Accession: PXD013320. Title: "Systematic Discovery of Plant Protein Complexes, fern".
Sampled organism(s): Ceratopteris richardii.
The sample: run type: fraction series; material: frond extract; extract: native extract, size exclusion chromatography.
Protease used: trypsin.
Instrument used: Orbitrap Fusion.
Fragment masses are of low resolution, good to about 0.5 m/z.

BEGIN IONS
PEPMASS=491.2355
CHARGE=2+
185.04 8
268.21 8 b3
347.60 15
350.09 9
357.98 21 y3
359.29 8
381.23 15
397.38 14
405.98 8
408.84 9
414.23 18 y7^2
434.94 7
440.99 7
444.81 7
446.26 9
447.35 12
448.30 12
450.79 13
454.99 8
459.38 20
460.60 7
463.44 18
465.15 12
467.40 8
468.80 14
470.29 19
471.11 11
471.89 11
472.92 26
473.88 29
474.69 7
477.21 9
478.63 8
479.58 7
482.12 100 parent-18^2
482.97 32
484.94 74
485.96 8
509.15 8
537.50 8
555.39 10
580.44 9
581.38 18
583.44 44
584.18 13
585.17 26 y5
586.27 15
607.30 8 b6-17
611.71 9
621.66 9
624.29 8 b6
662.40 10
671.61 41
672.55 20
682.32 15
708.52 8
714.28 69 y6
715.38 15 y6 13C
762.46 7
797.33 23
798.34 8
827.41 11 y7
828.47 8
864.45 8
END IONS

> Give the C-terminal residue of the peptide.
Histidine, i.e. H.

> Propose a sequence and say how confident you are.
GPIENLSDH, probability 98%